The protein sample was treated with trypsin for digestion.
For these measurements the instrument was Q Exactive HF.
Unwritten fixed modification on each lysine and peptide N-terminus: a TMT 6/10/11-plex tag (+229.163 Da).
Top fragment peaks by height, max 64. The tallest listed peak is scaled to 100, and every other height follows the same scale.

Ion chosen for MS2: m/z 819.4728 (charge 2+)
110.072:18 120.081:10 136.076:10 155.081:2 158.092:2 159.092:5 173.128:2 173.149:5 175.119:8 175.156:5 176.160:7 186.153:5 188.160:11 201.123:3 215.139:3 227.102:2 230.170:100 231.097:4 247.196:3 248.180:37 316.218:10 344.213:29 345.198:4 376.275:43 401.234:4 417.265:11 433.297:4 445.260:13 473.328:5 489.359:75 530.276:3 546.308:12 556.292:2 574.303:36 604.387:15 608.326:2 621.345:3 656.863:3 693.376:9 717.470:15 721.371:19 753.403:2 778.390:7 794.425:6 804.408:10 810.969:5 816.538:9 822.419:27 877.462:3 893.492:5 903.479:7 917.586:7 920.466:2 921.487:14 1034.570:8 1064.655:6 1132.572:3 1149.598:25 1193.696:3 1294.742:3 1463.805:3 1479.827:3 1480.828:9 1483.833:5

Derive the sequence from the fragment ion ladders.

The neutral mass of the precursor (m/z 819.4728, 2+) is 1636.931 Da.

For the y series, read from the C-terminus and start from water plus a proton (19.018):
y1 376.275: +357.257 = K(+229.16)
y2 489.359: +113.084 = L/I
y3 604.387: +115.028 = D
y4 717.470: +113.083 = L/I
y5 816.538: +99.068 = V
y6 917.586: +101.048 = T
y7 1064.655: +147.069 = F
y8 1193.696: +129.041 = E
y9 1294.742: +101.046 = T
Beyond the last y ion, up to the whole peptide (MH+): 343.20 = N with the terminal +229.16

b series read N-terminus first; origin at a proton (1.007):
b1 344.213: +343.206 = N with the terminal +229.16
b2 445.260: +101.047 = T
b3 574.303: +129.043 = E
b4 721.371: +147.068 = F
b5 822.419: +101.048 = T
b6 921.487: +99.068 = V
b7 1034.570: +113.083 = L/I
b8 1149.598: +115.028 = D
MH+ minus water minus the last b ion: 470.33 = maybe K(+229.16) + L/I; order not shown

The spectrum matches NTEFTVLDLK, whose calculated mass is 1636.944 Da. The steps do not tell L from I, so the letters chosen there are not shown by the ladders.

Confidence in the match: almost certain
Annotation: Imm-F 120.081 | internal-TV-CO 173.128 | internal-TV 201.123 | intact tag 230.170 | internal-TE 231.097 | a1 316.218 | b1 344.213 | y1 376.275 | a2 417.265 | b2 445.260 | y2 489.359 | a3 546.308 | b3-H2O 556.292 | b3 574.303 | y3 604.387 | a4 693.376 | y4 717.470 | b4 721.371 | a5 794.425 | b5-H2O 804.408 | precursor-NH3^2 810.969 | y5 816.538 | b5 822.419 | a6 893.492 | b6-H2O 903.479 | y6 917.586 | b6 921.487 | b7 1034.570 | y7 1064.655 | b8-NH3 1132.572 | b8 1149.598 | y8 1193.696 | y9 1294.742